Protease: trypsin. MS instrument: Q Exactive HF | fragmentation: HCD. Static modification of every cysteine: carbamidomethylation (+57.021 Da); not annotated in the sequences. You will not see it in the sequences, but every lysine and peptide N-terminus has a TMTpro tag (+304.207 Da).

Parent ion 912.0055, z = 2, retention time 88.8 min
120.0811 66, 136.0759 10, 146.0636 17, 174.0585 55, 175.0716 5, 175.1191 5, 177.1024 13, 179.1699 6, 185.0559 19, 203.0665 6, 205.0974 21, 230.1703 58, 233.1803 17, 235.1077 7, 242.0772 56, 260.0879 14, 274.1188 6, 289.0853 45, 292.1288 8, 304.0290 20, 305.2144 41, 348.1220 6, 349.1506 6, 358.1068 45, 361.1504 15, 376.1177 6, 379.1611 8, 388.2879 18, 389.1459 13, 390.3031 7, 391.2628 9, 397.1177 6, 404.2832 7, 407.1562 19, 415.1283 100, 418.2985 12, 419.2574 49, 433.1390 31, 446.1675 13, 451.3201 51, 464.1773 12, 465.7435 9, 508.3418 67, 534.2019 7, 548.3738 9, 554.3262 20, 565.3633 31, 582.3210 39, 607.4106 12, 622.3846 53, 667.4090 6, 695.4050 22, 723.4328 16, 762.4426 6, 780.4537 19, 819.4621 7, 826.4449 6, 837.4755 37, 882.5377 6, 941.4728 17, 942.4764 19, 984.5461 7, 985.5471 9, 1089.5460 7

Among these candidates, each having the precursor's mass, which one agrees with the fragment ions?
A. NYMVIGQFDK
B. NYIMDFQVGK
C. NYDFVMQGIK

Candidate B: NYIMDFQVGK. b and y ions with a match: 3 for A, 9 for B and 3 for C.

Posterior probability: 0.99
Identified fragments: {"508.3418": "y2", "120.0811": "F immonium", "451.3201": "y1", "419.2574": "b1", "305.2144": "tag ion", "582.3210": "b2", "695.4050": "b3", "554.3262": "a2", "942.4764": "b5 iso1", "941.4728": "b5", "607.4106": "y3", "136.0759": "Y immonium", "391.2628": "a1", "826.4449": "b4", "882.5377": "y5", "667.4090": "a3"}